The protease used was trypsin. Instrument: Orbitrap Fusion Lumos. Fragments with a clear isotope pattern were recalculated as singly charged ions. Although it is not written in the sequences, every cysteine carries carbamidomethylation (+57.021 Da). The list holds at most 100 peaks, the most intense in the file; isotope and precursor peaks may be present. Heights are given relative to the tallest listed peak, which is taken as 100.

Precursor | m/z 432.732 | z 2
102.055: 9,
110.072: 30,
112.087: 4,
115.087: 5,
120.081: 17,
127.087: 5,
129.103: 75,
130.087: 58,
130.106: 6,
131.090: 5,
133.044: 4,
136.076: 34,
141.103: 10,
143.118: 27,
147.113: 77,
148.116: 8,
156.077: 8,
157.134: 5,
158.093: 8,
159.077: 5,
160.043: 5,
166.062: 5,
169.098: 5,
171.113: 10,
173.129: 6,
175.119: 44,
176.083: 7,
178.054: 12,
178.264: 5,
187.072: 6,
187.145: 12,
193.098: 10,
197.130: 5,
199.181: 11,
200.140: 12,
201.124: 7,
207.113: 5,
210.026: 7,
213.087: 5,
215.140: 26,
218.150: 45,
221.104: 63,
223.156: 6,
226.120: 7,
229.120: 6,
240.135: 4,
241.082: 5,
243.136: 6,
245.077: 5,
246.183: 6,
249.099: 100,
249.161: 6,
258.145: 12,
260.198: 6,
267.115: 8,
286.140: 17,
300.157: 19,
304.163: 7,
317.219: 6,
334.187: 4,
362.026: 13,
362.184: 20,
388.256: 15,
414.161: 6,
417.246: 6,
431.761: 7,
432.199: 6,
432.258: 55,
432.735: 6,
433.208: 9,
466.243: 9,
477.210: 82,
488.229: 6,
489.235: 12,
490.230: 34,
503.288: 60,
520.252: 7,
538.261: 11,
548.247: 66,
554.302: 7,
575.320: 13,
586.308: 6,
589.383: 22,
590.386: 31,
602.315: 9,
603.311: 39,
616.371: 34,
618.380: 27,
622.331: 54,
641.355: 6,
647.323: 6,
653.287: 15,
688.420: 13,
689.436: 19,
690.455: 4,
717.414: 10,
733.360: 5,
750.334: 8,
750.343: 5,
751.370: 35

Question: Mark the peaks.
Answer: 147.113 -> y1; 218.150 -> y2; 317.219 -> y3; 388.256 -> y4; 503.288 -> y5; 616.371 -> y6; 249.099 -> b2; 362.184 -> b3; 477.210 -> b4; 548.247 -> b5; 647.323 -> b6; 129.103 -> y1-H2O; 130.087 -> y1-NH3; 200.140 -> y2-H2O; 201.124 -> y2-NH3; 221.104 -> a2; 334.187 -> a3; 520.252 -> a5; 432.735 -> parent++; 143.118 -> AV-CO internal; 159.077 -> DA-CO internal; 171.113 -> AV internal; 187.072 -> DA internal; 229.120 -> ID internal; 286.140 -> DAV internal; 300.157 -> IDA internal; 110.072 -> imm(H); 130.106 -> y1-H2O isotope; 131.090 -> y1-NH3 isotope; 148.116 -> y1 isotope

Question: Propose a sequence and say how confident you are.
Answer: (-17.03)-QHIDAVAK, probability 99%

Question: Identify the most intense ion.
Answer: m/z 249.099: b2, the first 2 residues (QH), charge 1+.

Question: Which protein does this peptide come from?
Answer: ATP-dependent RNA helicase DDX24 (Ddx24, Q9ESV0), residues 405 to 412.